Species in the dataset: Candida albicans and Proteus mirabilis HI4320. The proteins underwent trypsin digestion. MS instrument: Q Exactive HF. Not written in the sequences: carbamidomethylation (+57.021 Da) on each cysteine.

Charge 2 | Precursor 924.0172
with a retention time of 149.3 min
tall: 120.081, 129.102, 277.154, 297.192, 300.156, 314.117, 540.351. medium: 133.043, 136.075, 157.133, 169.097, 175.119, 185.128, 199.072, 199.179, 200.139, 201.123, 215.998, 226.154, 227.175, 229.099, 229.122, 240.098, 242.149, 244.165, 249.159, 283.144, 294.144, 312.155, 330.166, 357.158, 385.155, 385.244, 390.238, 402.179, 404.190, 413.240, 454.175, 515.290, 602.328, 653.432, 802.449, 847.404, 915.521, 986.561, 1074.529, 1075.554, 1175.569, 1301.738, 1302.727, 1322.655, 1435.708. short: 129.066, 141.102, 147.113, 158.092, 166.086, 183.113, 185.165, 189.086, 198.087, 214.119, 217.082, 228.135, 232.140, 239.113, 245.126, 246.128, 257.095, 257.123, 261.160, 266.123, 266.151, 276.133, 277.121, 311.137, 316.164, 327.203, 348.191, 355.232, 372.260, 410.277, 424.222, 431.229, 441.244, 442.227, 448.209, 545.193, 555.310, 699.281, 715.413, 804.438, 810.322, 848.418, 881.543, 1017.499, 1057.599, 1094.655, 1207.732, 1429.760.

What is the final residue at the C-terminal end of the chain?
That is lysine (K).

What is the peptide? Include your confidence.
{"ESLFYLNVLDIPAKPK": "99%"}

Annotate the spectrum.
imm. F at 120.081; y1-H2O at 129.102; imm. Y at 136.075; y1 at 147.113; a2 at 189.086; b2-H2O at 199.072; b2 at 217.082; y2-H2O at 226.154; y2 at 244.165; int. PAK at 297.192; b3-H2O at 312.155; int. LNV at 327.203; b3 at 330.166; int. SLF at 348.191; y3-NH3 at 355.232; y3 at 372.260; int. IPAK at 410.277; int. LFY at 424.222; int. NVLD at 442.227; y5 at 540.351; y6 at 653.432; y8 at 881.543; y10 at 1094.655; y11 at 1207.732

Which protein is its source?
Fimbrial chaperone (PMI0535, B4EV67, Proteus mirabilis), residues 102 to 117.

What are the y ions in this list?
y1, y2, y3, y5, y6, y8, y10 and y11.